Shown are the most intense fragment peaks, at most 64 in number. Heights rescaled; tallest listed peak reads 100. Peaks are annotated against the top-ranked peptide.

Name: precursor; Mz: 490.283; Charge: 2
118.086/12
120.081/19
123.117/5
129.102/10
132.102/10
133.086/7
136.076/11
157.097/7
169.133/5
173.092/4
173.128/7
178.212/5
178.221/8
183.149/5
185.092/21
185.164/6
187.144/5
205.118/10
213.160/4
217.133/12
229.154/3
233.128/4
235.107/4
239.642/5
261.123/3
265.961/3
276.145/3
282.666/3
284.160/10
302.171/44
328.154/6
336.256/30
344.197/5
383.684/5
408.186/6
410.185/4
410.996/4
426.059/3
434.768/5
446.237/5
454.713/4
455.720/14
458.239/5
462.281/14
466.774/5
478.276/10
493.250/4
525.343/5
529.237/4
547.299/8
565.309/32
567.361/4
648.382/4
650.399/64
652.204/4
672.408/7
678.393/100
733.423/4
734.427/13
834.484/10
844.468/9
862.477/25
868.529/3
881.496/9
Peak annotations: y1 +V 118.09, y2 +S 205.12, y3 +P 302.17, y8 868.53, y8^2 434.77, b4 478.28, b4^2 239.64, b5 +S 565.31, b6 +L 678.39, b8 +PS 862.48, y3-H2O 284.16, b5-H2O 547.30, b8-H2O 844.47, a6 650.40, a8 834.48, int PLRSL 567.36
Plausible peptides:
1. [Gln->pyro-Glu]-QPLRSLPSV [0.99]
Mods: cyclisation to pyroglutamate on the N-terminus
Calculated mass: 978.5498 Da
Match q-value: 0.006
Protein: E3 ubiquitin-protein ligase HECW2 (HECW2, Q9P2P5)
Protein positions: 787-795
Order taken from the database: P2-R4

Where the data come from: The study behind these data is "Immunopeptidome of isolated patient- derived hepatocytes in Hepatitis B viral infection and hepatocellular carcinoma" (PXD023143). Derived from Homo sapiens. The sample: extract: HLA-I bound peptides (immunoprecipitation). The analysis was done without digesting the sample with a protease. Fragmentation was carried out by HCD, with Orbitrap Fusion Lumos as the instrument.